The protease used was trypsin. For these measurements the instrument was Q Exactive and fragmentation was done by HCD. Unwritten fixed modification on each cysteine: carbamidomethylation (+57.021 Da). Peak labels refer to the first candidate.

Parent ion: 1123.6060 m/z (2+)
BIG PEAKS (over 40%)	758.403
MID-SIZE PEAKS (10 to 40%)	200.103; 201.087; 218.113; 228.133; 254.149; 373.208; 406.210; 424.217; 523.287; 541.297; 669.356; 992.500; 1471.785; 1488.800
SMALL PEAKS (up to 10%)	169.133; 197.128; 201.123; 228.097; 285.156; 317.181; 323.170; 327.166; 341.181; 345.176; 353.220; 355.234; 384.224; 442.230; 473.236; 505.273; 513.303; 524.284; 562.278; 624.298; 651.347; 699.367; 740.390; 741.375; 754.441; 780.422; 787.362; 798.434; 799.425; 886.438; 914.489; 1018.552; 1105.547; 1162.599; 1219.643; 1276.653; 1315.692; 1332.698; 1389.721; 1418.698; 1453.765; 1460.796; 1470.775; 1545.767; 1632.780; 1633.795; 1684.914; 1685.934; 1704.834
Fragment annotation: y8 (758.403) | b14 (1488.800) | y2-H2O (200.103) | int. PVGSTV (541.297) | y2 (218.113) | int. GVP (254.149) | b14-NH3 (1471.785) | y2-NH3 (201.087) | int. LN (228.133) | int. PVGS (341.181) | a14 (1460.796) | y3 (317.181) | b14-H2O (1470.775) | int. VP (197.128) | y8-NH3 (741.375) | b12-NH3 (1315.692) | int. VP-CO (169.133) | y8-H2O (740.390) | b12 (1332.698) | b13 (1389.721) | int. PVGST (442.230) | y6 (562.278) | int. LNG (285.156) | b16 (1684.914) | y10 (914.489) | b7 (754.441) | int. SL (201.123) | int. VGST (345.176) | b4 (384.224) | b9 (1018.552) | b11 (1219.643)
Best hit: VLNGLKETYNSLGVPVGSTVQA (confidence 90%)
Elemental formula: C99H164N26O33; Theoretical neutral mass: 2245.1954 Da; Mass error: +0.9 ppm; Backbone bonds with an ion: 10 of 21; Observed mass: 2245.197 Da; Order not shown by the fragments: V1-G4, L5-E7, T8-Y9, N10-S11, P15-V16, G17-T19, Q21-A22